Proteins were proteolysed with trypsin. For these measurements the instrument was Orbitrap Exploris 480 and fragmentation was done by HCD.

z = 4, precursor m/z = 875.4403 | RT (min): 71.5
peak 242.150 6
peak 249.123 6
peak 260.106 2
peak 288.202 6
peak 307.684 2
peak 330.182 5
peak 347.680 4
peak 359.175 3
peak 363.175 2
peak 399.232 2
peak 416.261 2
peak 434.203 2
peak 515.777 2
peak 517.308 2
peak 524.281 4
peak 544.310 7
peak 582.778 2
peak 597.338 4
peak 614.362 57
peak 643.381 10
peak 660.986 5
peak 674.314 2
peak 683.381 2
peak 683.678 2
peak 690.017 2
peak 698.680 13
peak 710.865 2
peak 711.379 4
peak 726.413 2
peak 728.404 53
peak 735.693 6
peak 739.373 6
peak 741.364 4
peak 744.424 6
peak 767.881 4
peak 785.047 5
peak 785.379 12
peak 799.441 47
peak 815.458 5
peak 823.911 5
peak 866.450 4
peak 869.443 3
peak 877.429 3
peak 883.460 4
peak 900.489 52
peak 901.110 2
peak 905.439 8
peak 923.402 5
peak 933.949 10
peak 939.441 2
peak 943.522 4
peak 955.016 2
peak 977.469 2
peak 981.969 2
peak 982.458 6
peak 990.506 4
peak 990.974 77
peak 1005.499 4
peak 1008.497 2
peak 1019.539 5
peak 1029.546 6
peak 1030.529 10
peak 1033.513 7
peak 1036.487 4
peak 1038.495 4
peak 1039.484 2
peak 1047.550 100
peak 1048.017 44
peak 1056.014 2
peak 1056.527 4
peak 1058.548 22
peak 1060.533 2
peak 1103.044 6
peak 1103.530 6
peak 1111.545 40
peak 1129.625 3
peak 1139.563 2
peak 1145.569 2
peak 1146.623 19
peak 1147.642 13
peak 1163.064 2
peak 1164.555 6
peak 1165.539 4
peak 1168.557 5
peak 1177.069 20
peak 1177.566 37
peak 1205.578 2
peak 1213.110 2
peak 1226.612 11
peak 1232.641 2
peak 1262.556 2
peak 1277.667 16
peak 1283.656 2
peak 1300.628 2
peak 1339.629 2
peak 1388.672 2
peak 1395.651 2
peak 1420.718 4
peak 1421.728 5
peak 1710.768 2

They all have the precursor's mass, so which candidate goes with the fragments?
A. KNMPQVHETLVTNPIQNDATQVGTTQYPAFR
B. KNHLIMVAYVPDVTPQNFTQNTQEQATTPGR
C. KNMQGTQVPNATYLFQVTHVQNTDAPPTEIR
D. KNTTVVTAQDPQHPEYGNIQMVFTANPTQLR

Candidate D: KNTTVVTAQDPQHPEYGNIQMVFTANPTQLR. The counts of b and y ions that match are 4 for A, 2 for B, 2 for C and 33 for D.

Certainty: near certain
Ion assignments: [(242.15, "internal IQ"), (249.12, "internal FT"), (260.11, "internal QM"), (288.20, "y2"), (307.68, "y5^2+"), (359.18, "internal QMV"), (363.18, "internal PQH"), (399.23, "y3-17"), (416.26, "y3"), (434.20, "internal FTAN"), (517.31, "y4"), (524.28, "y9^2+"), (544.31, "b5"), (597.34, "y5-17"), (614.36, "y5"), (643.38, "b6"), (660.99, "b18^3+"), (674.31, "internal PEYGNI"), (698.68, "b19^3+"), (710.87, "b13^2+"), (711.38, "y6-17"), (726.41, "b7-18"), (728.40, "y6"), (739.37, "y19^3+"), (741.36, "b20^3+"), (744.42, "b7"), (785.05, "b21^3+"), (785.38, "b21^3+ isotope"), (799.44, "y7"), (815.46, "b8"), (823.91, "b15^2+"), (883.46, "y8-17"), (900.49, "y8"), (905.44, "b16^2+"), (933.95, "b17^2+"), (943.52, "b9"), (981.97, "b18-18^2+"), (982.46, "b18-17^2+"), (990.97, "b18^2+"), (1029.55, "y9-18"), (1030.53, "y9-17"), (1047.55, "y9"), (1058.55, "b10"), (1103.04, "b20-17^2+"), (1111.55, "b20^2+"), (1146.62, "y10"), (1168.56, "b21-17^2+"), (1177.07, "b21^2+"), (1177.57, "b21^2+ isotope"), (1226.61, "b22^2+"), (1277.67, "y11"), (1283.66, "b12"), (1420.72, "b13"), (1421.73, "b13 isotope")]